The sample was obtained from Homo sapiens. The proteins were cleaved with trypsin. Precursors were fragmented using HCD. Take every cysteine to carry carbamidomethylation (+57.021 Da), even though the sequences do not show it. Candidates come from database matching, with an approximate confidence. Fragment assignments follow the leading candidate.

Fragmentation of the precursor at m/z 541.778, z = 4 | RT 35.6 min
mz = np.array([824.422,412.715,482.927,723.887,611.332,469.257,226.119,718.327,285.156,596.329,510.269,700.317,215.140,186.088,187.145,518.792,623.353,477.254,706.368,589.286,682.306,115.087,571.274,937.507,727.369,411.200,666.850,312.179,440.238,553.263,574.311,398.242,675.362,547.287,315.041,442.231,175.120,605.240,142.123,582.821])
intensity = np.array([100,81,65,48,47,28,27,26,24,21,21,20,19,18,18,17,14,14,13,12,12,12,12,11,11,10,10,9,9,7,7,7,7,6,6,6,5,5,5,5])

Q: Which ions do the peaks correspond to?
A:
175.120 y1
312.179 y2
440.238 y3
596.329 y5
727.369 y6
824.422 y7
412.715 y7 2+
937.507 y8
469.257 y8 2+
518.792 y9 2+
582.821 y10 2+
611.332 y11 2+
675.362 y12 2+
723.887 y13 2+
482.927 y13 3+
215.140 b2
589.286 b6
718.327 b7
574.311 y10-NH3 2+
666.850 y12-NH3 2+
442.231 b5-H2O
571.274 b6-H2O
700.317 b7-H2O
187.145 a2
186.088 internal-QG
226.119 internal-PQ
285.156 internal-GQV
398.242 internal-GQVL
411.200 internal-PQGQ
510.269 internal-PQGQV
623.353 internal-PQGQVL

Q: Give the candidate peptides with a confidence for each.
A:
- LTGSTEEPQGQVLPMGVQHR (very strong)

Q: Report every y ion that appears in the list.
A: y1, y2, y3, y5, y6, y7, y8, y9, y10, y11, y12 and y13.

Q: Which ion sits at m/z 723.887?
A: The identity of the m/z 723.887 peak is y13 2+: the last 13 residues (PQGQVLPMGVQHR), charge 2+.

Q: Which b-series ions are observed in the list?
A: b2, b6 and b7.

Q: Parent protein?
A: Coiled-coil domain-containing protein 40 (CCDC40, Q4G0X9), residues 184 to 203.